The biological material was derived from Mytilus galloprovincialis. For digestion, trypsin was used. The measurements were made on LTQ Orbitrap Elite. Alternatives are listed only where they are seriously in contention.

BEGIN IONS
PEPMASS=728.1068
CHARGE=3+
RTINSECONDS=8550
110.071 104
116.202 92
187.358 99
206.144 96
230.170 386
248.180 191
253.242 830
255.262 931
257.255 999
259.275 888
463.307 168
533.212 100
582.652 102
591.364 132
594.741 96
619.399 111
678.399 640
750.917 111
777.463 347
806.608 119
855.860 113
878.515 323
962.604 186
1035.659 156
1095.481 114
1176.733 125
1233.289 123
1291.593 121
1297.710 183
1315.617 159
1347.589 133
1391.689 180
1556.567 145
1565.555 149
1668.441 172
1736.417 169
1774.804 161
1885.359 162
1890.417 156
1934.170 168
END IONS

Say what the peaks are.
463.31 y2 +SK[TMT6plex], 591.36 y3 +Q, 678.40 y4 +S, 777.46 y5 +V, 878.52 y6 +T, 962.60 b4, 1176.73 b6 +TI, 230.17 tag ion

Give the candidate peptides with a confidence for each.
[TMT6plex]-K[TMT6plex]IFDTIQTVSQSK[TMT6plex]
Assignment confidence: 0.99
Alternatives: n/a

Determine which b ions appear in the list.
b4 and b6.